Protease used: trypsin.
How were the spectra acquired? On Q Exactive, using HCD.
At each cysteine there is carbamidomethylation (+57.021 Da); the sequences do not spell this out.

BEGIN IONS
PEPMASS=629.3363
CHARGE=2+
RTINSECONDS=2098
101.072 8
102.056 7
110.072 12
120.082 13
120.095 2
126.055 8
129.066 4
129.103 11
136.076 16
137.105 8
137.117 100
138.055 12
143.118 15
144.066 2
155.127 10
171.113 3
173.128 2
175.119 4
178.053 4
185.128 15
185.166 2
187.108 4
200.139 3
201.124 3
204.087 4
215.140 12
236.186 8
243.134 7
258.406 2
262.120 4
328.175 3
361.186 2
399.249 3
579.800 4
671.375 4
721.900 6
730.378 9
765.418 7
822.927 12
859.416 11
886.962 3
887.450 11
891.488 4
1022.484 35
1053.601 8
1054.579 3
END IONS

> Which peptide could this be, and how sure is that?
VK(+8.01)YETELAMR(+10.01), almost certain, 99%

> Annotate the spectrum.
y1 185.13; y6 730.38; y7 859.42; y8 1022.48; y9++ 579.80; b2 236.19; b3 399.25; Imm-E 102.06; Imm-Y 136.08

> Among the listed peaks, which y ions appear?
y1, y6, y7, y8 and y9.